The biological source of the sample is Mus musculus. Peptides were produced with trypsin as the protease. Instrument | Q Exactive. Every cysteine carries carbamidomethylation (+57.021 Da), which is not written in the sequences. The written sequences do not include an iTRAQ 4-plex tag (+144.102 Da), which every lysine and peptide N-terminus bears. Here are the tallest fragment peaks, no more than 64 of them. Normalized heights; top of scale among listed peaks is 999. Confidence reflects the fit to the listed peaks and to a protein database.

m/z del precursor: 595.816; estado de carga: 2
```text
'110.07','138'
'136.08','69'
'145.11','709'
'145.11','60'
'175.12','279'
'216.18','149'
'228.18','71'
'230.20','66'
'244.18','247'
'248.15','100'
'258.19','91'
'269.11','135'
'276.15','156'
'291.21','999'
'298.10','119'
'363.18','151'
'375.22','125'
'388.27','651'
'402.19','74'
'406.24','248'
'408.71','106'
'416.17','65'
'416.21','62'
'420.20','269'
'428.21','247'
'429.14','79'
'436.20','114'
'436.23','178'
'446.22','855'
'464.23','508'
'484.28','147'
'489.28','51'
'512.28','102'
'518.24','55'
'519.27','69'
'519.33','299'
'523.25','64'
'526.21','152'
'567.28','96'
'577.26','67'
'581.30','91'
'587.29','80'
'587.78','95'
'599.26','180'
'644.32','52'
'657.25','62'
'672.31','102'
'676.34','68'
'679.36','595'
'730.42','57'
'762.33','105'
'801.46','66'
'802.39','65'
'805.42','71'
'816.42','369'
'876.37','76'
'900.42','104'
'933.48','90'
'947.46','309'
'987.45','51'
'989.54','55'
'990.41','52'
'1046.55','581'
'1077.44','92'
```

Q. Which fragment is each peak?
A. 291.21 y1 +K, 406.24 y2 +D, 519.33 y3 +L, 679.36 y4 +C, 816.42 y5 +H, 408.71 y5²⁺, 947.46 y6 +M, 244.18 b1 +V, 375.22 b2 +M, 512.28 b3 +H, 672.31 b4 +C, 900.42 b6 +LD, 216.18 a1, 484.28 a3, 644.32 a4, 429.14 int(MHC), 526.21 int(HCLD), 110.07 immonium H, 145.11 intact tag

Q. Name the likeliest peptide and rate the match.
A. VMHCLDK
P(correct): 99%
Close rivals: none close

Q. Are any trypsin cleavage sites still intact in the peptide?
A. None were missed.